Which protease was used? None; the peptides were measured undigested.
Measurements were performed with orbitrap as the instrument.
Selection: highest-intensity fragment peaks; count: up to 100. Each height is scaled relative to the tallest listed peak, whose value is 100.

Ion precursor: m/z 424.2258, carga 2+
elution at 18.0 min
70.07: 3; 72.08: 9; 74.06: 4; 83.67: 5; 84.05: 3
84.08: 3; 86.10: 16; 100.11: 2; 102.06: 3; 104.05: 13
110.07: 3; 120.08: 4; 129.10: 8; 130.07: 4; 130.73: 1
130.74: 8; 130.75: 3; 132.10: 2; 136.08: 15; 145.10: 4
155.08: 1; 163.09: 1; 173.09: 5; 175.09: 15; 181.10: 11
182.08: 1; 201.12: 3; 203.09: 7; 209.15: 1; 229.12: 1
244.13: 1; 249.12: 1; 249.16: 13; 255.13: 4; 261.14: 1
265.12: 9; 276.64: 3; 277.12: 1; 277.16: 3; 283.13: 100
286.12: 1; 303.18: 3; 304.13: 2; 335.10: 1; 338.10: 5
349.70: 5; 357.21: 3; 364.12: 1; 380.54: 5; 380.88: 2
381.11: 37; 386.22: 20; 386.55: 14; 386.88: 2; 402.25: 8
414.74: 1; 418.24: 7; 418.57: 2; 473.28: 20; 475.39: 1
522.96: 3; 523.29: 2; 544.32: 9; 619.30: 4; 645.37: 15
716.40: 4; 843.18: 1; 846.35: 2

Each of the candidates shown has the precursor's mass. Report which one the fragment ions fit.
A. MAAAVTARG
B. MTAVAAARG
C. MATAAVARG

Choice C (MATAAVARG). The counts of b and y ions that match are 4 for A, 4 for B and 8 for C.

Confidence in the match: firm
Fragment annotation: [(72.08, "immonium V"), (74.06, "immonium T"), (104.05, "immonium M"), (175.09, "a2"), (203.09, "b2"), (244.13, "internal-ATA"), (286.12, "b3-H2O"), (303.18, "y3"), (304.13, "b3"), (349.70, "y8-H2O²⁺"), (402.25, "y4"), (473.28, "y5"), (544.32, "y6"), (645.37, "y7"), (716.40, "y8")]